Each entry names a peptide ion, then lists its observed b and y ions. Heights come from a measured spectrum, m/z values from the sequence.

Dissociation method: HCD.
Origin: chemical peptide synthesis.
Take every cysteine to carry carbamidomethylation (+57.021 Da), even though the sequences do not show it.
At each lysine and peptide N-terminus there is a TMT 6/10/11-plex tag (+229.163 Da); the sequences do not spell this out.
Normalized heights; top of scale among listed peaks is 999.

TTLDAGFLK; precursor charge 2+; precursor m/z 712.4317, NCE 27
• 331.218, 210 [b1]
• 376.276, 370 [y1]
• 432.266, 160 [b2]
• 489.360, 170 [y2]
• 545.350, 220 [b3]
• 636.428, 60 [y3]
• 660.377, 999 [b4]
• 693.450, 230 [y4]
• 731.414, 210 [b5]
• 764.487, 959 [y5]
• 788.435, 110 [b6]
• 879.514, 230 [y6]
• 935.504, 150 [b7]
• 992.598, 100 [y7]
• 1048.588, 170 [b8]
• 1093.646, 140 [y8]

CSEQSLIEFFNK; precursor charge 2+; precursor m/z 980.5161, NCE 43
• 376.276, 769 [y1]
• 390.201, 859 [b1]
• 477.233, 420 [b2]
• 490.319, 599 [y2]
• 606.275, 749 [b3]
• 637.387, 320 [y3]
• 734.334, 739 [b4]
• 784.456, 310 [y4]
• 821.366, 999 [b5]
• 913.498, 220 [y5]
• 934.450, 619 [b6]
• 1026.582, 110 [y6]
• 1047.534, 270 [b7]
• 1176.577, 280 [b8]

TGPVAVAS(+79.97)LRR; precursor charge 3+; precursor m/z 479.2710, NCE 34
• 166.114, 30 [y2++]
• 175.119, 470 [y1]
• 222.656, 190 [y3++]
• 331.220, 70 [y2]
• 388.239, 869 [b2]
• 444.304, 20 [y3]
• 485.292, 30 [b3]
• 584.361, 999 [b4]
• 611.302, 20 [y4]
• 655.398, 649 [b5]
• 682.340, 30 [y5]
• 754.466, 180 [b6]
• 825.503, 10 [b7]

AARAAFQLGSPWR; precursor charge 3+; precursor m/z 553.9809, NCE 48
• 175.119, 999 [y1]
• 264.676, 260 [b3++]
• 300.195, 30 [b4++]
• 301.207, 210 [b1]
• 335.714, 80 [b5++]
• 361.198, 80 [y2]
• 372.244, 180 [b2]
• 409.248, 190 [b6++]
• 458.251, 190 [y3]
• 473.277, 819 [b7++]
• 528.346, 40 [b3]
• 529.819, 140 [b8++]
• 545.283, 90 [y4]
• 558.330, 340 [b9++]
• 601.846, 140 [b10++]
• 602.305, 390 [y5]
• 715.389, 220 [y6]
• 817.488, 50 [b6]
• 843.447, 100 [y7]
• 945.547, 80 [b7]
• 990.516, 60 [y8]
• 1132.590, 50 [y10]